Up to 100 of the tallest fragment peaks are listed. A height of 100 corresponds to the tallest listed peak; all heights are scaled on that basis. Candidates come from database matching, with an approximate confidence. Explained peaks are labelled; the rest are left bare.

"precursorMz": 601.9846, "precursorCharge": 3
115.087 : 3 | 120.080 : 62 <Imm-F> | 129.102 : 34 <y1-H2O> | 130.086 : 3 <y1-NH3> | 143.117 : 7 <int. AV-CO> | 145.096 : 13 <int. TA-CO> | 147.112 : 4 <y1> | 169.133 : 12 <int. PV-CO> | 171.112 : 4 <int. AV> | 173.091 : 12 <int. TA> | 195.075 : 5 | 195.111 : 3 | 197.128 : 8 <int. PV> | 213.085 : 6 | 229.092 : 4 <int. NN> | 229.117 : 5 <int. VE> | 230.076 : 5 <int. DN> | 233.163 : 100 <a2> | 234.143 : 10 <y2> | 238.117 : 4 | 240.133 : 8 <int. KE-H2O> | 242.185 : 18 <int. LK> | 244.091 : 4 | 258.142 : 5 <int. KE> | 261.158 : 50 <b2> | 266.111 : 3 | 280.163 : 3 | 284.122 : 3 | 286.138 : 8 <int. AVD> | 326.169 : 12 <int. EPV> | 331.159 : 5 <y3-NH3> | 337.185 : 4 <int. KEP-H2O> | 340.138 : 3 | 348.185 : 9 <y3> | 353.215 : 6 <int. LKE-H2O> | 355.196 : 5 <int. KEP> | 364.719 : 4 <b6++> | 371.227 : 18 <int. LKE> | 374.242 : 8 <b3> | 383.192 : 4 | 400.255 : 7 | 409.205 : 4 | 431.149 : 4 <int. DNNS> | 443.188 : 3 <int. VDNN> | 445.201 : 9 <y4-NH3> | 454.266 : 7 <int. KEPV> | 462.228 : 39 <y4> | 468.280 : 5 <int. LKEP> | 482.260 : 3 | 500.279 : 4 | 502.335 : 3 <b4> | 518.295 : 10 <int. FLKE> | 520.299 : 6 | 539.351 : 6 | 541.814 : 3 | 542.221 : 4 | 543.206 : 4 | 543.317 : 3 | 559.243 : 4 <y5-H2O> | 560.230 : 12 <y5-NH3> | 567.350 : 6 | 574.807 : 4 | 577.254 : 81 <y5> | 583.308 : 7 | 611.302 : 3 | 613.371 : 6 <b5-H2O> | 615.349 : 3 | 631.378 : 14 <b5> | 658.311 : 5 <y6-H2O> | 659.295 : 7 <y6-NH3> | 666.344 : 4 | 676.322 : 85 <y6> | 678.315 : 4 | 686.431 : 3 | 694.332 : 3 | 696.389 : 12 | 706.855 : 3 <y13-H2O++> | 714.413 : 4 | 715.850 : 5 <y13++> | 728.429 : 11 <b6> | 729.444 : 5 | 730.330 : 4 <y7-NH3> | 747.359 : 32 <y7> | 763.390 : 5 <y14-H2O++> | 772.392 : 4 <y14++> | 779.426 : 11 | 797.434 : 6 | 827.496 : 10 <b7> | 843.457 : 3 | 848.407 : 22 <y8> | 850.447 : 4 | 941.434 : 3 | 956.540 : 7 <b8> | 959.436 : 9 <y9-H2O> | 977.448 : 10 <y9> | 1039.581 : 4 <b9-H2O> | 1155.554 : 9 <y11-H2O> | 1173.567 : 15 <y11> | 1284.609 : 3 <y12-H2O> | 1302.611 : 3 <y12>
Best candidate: LFLKEPVETAVDNNSK
Assignment confidence: very high, 99%
Mods: none
Intensity explained: 84%
Organism: Homo sapiens
Order not shown by the fragments: L1-F2

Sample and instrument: Species of origin: Homo sapiens. Fragmentation used: HCD.